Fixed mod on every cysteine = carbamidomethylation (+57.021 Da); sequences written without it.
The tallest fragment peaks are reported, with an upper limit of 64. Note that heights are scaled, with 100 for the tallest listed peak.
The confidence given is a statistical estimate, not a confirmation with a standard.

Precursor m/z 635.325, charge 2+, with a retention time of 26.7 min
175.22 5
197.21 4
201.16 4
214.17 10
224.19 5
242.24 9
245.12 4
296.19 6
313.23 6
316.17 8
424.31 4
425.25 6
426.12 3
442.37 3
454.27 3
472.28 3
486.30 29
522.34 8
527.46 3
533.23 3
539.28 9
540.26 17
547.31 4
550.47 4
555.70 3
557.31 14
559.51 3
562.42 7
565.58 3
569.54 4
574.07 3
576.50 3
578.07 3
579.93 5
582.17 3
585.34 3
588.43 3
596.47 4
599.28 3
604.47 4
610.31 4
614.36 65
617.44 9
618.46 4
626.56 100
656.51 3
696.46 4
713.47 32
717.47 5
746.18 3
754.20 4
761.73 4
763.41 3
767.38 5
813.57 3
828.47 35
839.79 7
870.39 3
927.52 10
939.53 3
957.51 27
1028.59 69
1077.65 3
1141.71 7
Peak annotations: y1 +R 175.22, y4 +PVD 486.30, y6 +GA 614.36, y7 +V 713.47, y8 +D 828.47, y9 +E 957.51, y10 +A 1028.59, y11 +L 1141.71, b2 +QL 242.24, b3 +A 313.23, b4 +E 442.37, b6 +DV 656.51, y9-18 939.53, b2-18 224.19, b3-17 296.19, b4-18 424.31, b4-17 425.25, b5-18 539.28, b5-17 540.26, b8-17 767.38, b11-18 1077.65, a2 214.17, b5 or y5 557.31, p-18^2+ 626.56
Match: QLAEDVGAPVDR
Est. probability: 0.99
Calculated monoisotopic mass: 1268.6361 Da
Intensity explained: 74%
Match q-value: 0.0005
Neutral mass: 1268.635 Da
Stretches of unproven order: G7-A8, P9-D11

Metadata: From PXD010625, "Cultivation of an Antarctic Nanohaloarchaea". The sample: run type: fraction series; organism: Candidatus Nanohaloarchaeum antarcticus with Halorubrum lacusprofundi (enrichment co-culture); material: cells (whole cell protein extract); extract: SDS-PAGE gel slice, in-gel trypsin digest; fraction: gel slice 175-315 kDa. The protease used was trypsin. Instrument = Orbitrap Fusion Lumos. Expect fragment mass errors of up to 0.5 m/z.